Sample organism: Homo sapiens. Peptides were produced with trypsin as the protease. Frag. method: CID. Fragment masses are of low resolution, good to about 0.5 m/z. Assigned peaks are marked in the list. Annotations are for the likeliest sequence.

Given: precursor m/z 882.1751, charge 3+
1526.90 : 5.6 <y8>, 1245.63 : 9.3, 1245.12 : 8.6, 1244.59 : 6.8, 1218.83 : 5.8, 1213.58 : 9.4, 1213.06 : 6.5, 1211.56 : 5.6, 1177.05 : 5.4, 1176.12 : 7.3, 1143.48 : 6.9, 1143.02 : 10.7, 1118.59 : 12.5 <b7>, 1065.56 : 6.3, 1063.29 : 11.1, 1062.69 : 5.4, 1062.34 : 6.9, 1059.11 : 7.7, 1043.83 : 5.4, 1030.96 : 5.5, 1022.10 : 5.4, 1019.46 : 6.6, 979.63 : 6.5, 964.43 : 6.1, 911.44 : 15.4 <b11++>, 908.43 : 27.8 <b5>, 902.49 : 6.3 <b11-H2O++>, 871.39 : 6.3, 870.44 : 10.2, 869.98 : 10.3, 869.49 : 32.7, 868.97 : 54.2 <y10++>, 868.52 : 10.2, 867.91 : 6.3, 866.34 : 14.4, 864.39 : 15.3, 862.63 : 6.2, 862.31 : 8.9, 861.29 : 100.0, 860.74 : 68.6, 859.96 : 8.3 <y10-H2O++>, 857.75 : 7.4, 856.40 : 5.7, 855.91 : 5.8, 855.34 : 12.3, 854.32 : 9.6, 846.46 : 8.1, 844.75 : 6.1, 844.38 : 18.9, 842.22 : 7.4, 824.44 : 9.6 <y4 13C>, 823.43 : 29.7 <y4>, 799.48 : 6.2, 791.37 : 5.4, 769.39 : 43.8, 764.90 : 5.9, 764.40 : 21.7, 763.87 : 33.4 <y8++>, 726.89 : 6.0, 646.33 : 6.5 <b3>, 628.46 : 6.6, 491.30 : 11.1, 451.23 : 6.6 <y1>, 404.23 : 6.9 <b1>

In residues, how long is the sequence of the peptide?
15 residues long.

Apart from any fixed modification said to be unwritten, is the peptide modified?
Yes, the following: a TMTpro tag on the N-terminus, oxidation on M4, a TMTpro tag on K11 and a TMTpro tag on K15.

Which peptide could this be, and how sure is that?
* [TMTpro]-VLEM[Oxidation]DPLPSSK[TMTpro]PFQK[TMTpro] (very strong, 99%)